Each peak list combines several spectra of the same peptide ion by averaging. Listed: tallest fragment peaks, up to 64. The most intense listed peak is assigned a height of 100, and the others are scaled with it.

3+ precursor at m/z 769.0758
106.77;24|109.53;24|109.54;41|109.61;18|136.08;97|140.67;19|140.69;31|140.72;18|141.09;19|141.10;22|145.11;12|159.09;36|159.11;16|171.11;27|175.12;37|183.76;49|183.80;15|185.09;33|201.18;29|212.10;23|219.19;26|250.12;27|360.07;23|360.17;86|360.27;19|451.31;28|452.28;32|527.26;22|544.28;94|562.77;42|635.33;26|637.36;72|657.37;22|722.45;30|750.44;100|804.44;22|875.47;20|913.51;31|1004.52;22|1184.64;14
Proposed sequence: (+304.21)-FAGGLYTTSVEAFIPNTGR
Confidence in the match: 99%
Alternative assignments: nothing close
Mods: an iTRAQ 8-plex tag on the N-terminus | Chemical formula: C98[13C]7H161N26[15N]O31 | Calculated mass: 2304.2057 Da | Backbone bonds with an ion: 10 of 18 | From protein: Proline--tRNA ligase, cytoplasmic (At3g62120, Q9M1R2) | Position in protein: 249-267 | Residues whose order the peaks leave open: A2-G4, T7-V10, P15-G18
Fragment matches:
175.12,y1
544.28,y5
657.37,y6
804.44,y7
875.47,y8
1004.52,y9
452.28,b1
637.36,b4
750.44,b5
913.51,b6
527.26,y5-NH3
722.45,a5
171.11,int(GL)
212.10,int(PN)
136.08,Y immonium

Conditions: The sample is from Arabidopsis thaliana. For these spectra the fragmentation method was HCD.